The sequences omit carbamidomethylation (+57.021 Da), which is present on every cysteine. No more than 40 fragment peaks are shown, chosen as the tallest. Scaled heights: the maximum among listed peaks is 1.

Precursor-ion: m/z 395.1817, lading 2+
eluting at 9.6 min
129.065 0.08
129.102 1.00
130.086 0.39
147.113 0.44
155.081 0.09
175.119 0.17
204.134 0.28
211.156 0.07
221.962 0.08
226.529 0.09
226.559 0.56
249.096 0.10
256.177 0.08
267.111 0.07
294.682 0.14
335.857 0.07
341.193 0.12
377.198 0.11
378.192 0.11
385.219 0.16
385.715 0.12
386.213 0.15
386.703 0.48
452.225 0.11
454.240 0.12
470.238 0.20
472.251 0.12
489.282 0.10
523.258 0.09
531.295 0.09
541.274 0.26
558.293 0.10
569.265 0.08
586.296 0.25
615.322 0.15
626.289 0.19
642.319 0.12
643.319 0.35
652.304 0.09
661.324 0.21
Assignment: M(ox)TAEGHK - firm
Elemental formula: C31H52N10O12S
Monoisotopic mass: 788.3487 Da
Mass error: +0.2 ppm
Intensity explained: 36%
Cleavages seen: 5 of 6
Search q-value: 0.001
From protein: RNA helicase (FOMPIDRAFT_1029640, S8E9E5)
Location: 360-366
Neutral mass: 788.349 Da
Interpreted peaks: 129.102 [y1-H2O], 130.086 [y1-NH3], 147.113 [y1], 341.193 [y3], 452.225 [y4-H2O], 470.238 [y4], 523.258 [y5-H2O], 541.274 [y5], 642.319 [y6]

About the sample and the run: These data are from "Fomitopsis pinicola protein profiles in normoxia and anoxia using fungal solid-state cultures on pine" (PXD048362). Origin (species): Fomitopsis pinicola. The digestion used trypsin. For these measurements the instrument was Orbitrap Exploris 480.